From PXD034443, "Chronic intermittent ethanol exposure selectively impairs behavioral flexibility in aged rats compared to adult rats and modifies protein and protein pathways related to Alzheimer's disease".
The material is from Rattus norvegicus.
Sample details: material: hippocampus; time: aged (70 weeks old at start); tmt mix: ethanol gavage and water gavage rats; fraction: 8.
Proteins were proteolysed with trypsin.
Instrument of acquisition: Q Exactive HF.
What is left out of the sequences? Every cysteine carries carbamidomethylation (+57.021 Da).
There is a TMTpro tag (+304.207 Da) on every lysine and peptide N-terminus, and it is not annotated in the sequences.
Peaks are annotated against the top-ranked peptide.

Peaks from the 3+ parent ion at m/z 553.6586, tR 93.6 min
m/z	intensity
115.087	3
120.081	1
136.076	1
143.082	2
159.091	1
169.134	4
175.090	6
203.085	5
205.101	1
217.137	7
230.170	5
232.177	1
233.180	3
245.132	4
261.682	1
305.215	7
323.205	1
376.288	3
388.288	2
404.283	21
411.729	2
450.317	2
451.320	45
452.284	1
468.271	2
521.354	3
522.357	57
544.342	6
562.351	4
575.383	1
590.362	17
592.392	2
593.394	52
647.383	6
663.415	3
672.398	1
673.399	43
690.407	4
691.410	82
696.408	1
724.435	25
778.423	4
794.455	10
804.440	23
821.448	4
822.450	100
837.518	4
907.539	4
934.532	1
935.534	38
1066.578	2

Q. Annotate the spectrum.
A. y1 451.320, y2 522.357, y2^2+ 261.682, y3 593.394, y4 724.435, y5 837.518, b1 404.283, b2 590.362, b3 691.410, b4 822.450, b5 935.534, b6 1066.578, y3-H2O 575.383, b3-H2O 673.399, b4-H2O 804.440, a1 376.288, a3 663.415, a4 794.455, a5 907.539, internal-AA-CO 115.087, internal-AA 143.082, internal-MA-CO 175.090, internal-MA 203.085, internal-ML-CO 217.137, internal-ML 245.132, immonium W 159.091, intact tag 305.215

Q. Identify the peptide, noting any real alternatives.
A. VWTMLMAAK
Probability: 0.99
Alternative assignments: none close

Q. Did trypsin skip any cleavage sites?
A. Zero.

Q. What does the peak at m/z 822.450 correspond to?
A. m/z 822.450 represents b4, namely the first 4 residues (VWTM), charge 1+.

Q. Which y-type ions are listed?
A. y1, y2, y3, y4 and y5.

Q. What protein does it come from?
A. Kinesin-like protein (Kif3a, A0A8I6AP89), residues 549 to 557; number of other genes with the same peptide: 1.